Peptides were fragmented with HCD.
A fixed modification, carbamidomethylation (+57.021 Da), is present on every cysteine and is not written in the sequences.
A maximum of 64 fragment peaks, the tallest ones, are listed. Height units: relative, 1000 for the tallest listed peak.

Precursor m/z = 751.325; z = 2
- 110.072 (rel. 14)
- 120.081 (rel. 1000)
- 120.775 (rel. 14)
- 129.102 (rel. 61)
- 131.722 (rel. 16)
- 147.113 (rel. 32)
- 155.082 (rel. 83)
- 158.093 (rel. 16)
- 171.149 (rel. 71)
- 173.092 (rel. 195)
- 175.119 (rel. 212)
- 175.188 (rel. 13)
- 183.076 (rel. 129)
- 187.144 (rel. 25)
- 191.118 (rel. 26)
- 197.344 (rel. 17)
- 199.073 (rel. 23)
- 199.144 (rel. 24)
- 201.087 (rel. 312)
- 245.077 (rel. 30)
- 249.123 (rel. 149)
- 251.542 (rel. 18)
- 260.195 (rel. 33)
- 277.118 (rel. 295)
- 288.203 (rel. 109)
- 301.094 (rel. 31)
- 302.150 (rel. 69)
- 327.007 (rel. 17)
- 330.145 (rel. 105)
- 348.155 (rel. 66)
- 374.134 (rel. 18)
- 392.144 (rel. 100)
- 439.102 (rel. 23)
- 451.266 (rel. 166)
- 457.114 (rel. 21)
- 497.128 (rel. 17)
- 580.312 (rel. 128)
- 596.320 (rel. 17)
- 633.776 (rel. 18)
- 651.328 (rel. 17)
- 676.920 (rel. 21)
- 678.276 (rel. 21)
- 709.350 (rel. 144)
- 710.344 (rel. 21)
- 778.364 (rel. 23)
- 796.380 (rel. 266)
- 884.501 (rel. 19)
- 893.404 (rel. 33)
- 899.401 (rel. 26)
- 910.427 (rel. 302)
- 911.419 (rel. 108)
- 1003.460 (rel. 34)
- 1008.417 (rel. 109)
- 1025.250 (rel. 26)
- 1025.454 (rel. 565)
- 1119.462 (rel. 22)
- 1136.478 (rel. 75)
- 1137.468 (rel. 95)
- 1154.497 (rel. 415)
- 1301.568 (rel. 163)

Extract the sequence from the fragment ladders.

Precursor neutral mass is 1500.635 Da (m/z 751.325, charge state 2+).

y-ion series, C-terminus onward, starting at 19.018 (water plus a proton):
y1 175.119: +156.101 = R
y2 288.203: +113.084 = L/I
y3 451.266: +163.063 = Y
y4 580.312: +129.046 = E
y5 709.350: +129.038 = E
y6 796.380: +87.030 = S
y7 910.427: +114.047 = N
y8 1025.454: +115.027 = D
y9 1154.497: +129.043 = E
y10 1301.568: +147.071 = F
From: last y ion; to: whole peptide (MH+); difference: 200.07 = a gap that may be A + E (this step gives no order)

Reading the b ions from the N-terminus, with a proton (1.007) as the start:
b2 201.087: +200.080 = a gap that may be A + E (this step gives no order)
b3 348.155: +147.068 = F

That gives [gap 200.080]FEDNSEEYLR; these steps do not settle the rest. Read L as L or I.

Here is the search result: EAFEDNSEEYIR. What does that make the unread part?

The gap of 200.080 is EA, calculated 200.080.
Peptide mass: 1500.637 Da (calculated).

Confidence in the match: very high, 99%
Peaks accounted for: {"F immonium": 120.081, "y1-NH3": 158.093, "a2": 173.092, "y1": 175.119, "b2-H2O": 183.076, "b2": 201.087, "internal ED": 245.077, "internal FE-CO": 249.123, "internal FE": 277.118, "y2": 288.203, "b3-H2O": 330.145, "b3": 348.155, "internal FED-H2O": 374.134, "internal FED": 392.144, "y3": 451.266, "y4": 580.312, "y5": 709.350, "y6": 796.380, "y7-NH3": 893.404, "y7": 910.427, "y8": 1025.454, "y9-H2O": 1136.478, "y9-NH3": 1137.468, "y9": 1154.497, "y10": 1301.568}